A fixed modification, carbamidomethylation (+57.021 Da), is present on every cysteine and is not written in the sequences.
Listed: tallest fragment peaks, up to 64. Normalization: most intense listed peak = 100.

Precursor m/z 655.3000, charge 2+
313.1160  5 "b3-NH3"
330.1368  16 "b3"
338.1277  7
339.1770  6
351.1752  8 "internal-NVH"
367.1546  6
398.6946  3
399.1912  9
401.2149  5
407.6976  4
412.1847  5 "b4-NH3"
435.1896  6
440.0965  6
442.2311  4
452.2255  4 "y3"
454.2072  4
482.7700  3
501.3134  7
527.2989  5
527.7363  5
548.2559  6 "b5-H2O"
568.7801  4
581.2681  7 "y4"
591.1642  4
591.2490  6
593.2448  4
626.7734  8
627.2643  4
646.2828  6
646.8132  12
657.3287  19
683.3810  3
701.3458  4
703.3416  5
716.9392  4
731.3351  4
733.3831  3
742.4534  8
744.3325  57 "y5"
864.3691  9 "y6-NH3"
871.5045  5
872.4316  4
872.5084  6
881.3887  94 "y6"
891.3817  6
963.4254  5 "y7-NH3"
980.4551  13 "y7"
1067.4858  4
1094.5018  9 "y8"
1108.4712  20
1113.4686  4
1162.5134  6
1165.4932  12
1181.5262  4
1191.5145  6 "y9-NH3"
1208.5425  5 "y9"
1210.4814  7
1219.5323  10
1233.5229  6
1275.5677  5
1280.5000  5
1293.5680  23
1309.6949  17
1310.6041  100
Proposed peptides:
1) TNNVHYENYR 99%
Mods: none; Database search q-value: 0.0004; Protein: Septin-7 (Septin7, O55131); Location: 300-309; Species: Mus musculus; Precursor neutral mass: 1308.585 Da; Residues the ladder does not order: N8-R10

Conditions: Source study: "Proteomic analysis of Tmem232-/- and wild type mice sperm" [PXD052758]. Sample from Mus musculus. Recorded for this sample: material: sperm from caudal epididymis; time: 8 weeks old; multiplexed genotypes: Tmem232 knockout and wild type. For digestion, trypsin was used. The peptides were measured on timsTOF Pro. Note that fragments of known charge are reported as if singly charged.